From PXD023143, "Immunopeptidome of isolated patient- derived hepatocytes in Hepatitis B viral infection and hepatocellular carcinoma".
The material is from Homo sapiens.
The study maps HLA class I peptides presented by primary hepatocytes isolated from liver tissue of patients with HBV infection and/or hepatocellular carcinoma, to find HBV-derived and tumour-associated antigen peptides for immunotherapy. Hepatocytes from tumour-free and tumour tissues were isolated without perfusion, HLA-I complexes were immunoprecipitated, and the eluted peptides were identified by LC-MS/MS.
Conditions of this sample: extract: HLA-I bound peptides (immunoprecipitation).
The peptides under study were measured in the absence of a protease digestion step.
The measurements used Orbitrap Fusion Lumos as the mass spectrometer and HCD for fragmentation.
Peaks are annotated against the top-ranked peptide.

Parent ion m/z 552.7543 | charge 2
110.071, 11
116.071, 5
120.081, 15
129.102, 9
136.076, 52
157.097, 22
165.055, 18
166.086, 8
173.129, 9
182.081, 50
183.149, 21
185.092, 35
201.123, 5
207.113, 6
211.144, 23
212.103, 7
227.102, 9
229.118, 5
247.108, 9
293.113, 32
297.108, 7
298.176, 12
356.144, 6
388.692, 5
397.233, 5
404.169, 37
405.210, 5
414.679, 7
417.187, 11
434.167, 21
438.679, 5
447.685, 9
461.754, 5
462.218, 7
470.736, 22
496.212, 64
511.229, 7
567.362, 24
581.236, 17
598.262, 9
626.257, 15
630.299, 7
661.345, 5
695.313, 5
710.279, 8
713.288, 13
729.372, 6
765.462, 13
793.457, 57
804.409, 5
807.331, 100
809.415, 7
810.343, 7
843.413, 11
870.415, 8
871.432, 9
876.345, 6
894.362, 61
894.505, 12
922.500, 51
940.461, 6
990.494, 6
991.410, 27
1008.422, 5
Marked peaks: y6 807.331, y8^2 496.212, y7 894.362, immonium Y 136.076, y1 182.081, y6^2 404.169, int. PS 185.092, y8 991.410, b2 211.144, int. PS-28 157.097, a2 183.149, y3 434.167, y4 581.236, int. PEFHD 626.257, immonium F 120.081, b3 298.176, immonium H 110.071, int. PE 227.102, y7^2 447.685, y5 710.279, b8^2 462.218, y2 297.108, int. PEFH 511.229, y7-18 876.345, y7-18^2 438.679, int. PSPEFH 695.313
Suggested sequence: LPSPEFHDY - 0.99
Modified residues: none
Backbone bonds with an ion: 8 of 8
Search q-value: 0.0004
From protein: Fatty acid hydroxylase domain-containing protein 2 (FAXDC2, Q96IV6)
Position in protein: 270-278
Protein's organism: Homo sapiens
Neutral mass: 1103.494 Da